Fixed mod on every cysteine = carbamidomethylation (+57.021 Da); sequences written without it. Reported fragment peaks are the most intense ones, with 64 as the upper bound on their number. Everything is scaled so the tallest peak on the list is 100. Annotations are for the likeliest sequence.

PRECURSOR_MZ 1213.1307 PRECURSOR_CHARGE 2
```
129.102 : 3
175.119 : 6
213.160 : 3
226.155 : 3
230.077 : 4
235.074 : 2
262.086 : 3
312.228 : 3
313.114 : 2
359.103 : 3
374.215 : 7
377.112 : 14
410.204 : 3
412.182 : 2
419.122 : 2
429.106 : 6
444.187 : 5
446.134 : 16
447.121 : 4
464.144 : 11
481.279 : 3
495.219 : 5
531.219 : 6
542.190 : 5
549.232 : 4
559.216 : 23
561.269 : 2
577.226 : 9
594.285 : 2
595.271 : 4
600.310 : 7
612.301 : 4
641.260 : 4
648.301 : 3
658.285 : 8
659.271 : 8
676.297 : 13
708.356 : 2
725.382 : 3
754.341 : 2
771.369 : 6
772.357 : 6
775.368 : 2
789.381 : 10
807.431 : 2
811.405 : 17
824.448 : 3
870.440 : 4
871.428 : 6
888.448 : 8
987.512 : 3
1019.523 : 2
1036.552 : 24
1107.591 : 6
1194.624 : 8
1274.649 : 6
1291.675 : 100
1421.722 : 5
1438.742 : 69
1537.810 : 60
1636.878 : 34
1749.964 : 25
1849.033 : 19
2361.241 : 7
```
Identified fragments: y1 = 175.119, internal IV = 213.160, internal PK = 226.155, b2 = 230.077, internal M[+15.9949]S = 235.074, internal NM[+15.9949] = 262.086, internal VLV = 312.228, b3-CH4SO = 313.114, b3-H2O = 359.103, y3 = 374.215, b3 = 377.112, internal NPEA = 412.182, b4-H2O = 446.134, b4-NH3 = 447.121, b4 = 464.144, internal PSAPK = 481.279, a5 = 549.232, b5-H2O = 559.216, b5 = 577.226, y5 = 600.310, b6-CH4SO = 612.301, a6 = 648.301, b6-H2O = 658.285, b6-NH3 = 659.271, b6 = 676.297, b7-CH4SO = 725.382, b7-H2O = 771.369, b7-NH3 = 772.357, b7 = 789.381, y7 = 811.405, b8-CH4SO = 824.448, b8-H2O = 870.440, b8-NH3 = 871.428, b8 = 888.448, b9 = 987.512, y9-NH3 = 1019.523, y9 = 1036.552, y10 = 1107.591, y11 = 1194.624, y12-NH3 = 1274.649, y12 = 1291.675, y13-NH3 = 1421.722, y13 = 1438.742, y14 = 1537.810, y15 = 1636.878, y16 = 1749.964, y17 = 1849.033
Proposed sequence: DNM[+15.9949]SIVLVVFPSAPKPNPEAQR
Confidence: 99%
PTMs: oxidation on M3
Chemical formula: C107H173N29O33S
Calculated monoisotopic mass: 2424.2471 Da
Error: -0.1 ppm
Matched intensity: 90%
Bonds covered: 16 of 21
Neutral mass: 2424.247 Da
Residues whose order the peaks leave open: D1-N2, P14-K15, P16-N17, P18-E19, A20-Q21

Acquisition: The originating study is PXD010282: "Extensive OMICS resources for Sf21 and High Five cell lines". The study's record names Spodoptera frugiperda and Trichoplusia ni. The digest was prepared with trypsin. These are deconvoluted peaks, so an ion of higher charge, the precursor included, can appear at its 1+ m/z.